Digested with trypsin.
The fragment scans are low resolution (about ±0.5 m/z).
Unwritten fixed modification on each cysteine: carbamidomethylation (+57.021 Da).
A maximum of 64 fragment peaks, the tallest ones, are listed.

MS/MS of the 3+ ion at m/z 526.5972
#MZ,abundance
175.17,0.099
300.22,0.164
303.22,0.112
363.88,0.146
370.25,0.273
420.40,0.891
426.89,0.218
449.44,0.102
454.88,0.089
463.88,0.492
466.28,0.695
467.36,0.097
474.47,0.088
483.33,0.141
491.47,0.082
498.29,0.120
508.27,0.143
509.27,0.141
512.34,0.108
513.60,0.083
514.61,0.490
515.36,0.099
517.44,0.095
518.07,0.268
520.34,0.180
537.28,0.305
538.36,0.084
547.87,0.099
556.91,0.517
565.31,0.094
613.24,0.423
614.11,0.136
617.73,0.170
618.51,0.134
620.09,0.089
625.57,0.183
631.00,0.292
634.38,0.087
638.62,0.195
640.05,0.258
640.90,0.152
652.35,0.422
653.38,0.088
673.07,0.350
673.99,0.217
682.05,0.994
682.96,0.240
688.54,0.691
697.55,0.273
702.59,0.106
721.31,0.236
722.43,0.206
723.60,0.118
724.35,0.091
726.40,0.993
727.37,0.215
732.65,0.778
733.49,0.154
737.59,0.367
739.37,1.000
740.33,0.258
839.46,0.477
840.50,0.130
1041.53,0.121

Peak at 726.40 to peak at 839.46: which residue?
The separation is 113.06, consistent with leucine or isoleucine (L/I) at residue mass 113.08.

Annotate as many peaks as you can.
{"175.17": "y1", "303.22": "y2", "466.28": "y3", "537.28": "y4", "652.35": "y5", "739.37": "y6", "370.25": "y6++", "426.89": "y7++", "483.33": "y8++", "640.05": "y11++", "697.55": "y12++", "732.65": "y13++", "300.22": "b3", "613.24": "b6", "726.40": "b7", "363.88": "b7++", "839.46": "b8", "420.40": "b8++", "463.88": "b9++", "1041.53": "b10", "556.91": "b11++", "638.62": "b12++", "702.59": "b13++", "721.31": "y6-H2O", "454.88": "b9-H2O++", "512.34": "b10-H2O++", "547.87": "y9++ or b11-H2O++", "467.36": "y3 M+1", "538.36": "y4 M+1", "614.11": "b6 M+1", "653.38": "y5 M+1", "727.37": "b7 M+1", "740.33": "y6 M+1", "840.50": "b8 M+1"}

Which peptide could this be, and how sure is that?
LADPSELLSDAYQR
Estimated probability: 99%

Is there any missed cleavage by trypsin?
Count: 0.

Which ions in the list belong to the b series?
b3, b6, b7, b8, b9, b10, b11, b12 and b13.

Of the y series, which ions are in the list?
y1, y2, y3, y4, y5, y6, y7, y8, y11, y12 and y13.